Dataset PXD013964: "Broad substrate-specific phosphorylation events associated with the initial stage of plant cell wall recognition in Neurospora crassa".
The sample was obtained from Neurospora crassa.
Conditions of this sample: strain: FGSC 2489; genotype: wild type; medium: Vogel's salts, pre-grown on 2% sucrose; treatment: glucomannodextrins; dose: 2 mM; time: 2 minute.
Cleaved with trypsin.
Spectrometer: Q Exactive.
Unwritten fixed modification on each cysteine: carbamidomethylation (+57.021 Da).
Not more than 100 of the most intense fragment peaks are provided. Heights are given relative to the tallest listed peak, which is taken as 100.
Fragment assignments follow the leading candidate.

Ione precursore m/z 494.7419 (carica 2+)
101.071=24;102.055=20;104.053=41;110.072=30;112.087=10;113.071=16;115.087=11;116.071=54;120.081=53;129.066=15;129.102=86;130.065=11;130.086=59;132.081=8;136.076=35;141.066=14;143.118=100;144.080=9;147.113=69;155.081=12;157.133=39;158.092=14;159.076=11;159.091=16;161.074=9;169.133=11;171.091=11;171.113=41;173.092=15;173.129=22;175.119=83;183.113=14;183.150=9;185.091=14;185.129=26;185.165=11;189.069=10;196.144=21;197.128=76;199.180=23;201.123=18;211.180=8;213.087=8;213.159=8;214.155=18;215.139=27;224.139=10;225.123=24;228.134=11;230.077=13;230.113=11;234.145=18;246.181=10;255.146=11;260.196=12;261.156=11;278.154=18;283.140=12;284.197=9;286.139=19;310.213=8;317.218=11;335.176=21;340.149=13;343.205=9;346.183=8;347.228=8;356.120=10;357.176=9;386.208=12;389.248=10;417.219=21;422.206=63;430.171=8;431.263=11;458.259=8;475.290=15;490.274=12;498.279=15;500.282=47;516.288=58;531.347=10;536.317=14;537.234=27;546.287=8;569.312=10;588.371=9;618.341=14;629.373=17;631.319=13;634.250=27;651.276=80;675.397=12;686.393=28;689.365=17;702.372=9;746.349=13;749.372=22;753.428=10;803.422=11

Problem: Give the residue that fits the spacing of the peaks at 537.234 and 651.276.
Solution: The spacing comes out at 114.042. That corresponds to asparagine (N), residue mass 114.043.

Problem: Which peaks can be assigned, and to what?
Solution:
ion	m/z
y1	147.113
y2	278.154
y3	335.176
y4	422.206
y5	537.234
y6	651.276
b2	225.123
y1-H2O	129.102
y1-NH3	130.086
y6-NH3	634.250
y7-H2O	746.349
a2	197.128
a3	310.213
imm(Q)	101.071
imm(M)	104.053

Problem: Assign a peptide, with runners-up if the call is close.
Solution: [Gln->pyro-Glu]-QLINDSGMK
Certainty: secure

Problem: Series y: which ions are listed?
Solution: y1, y2, y3, y4, y5 and y6.

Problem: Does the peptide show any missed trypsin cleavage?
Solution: Zero.

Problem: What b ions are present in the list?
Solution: b2.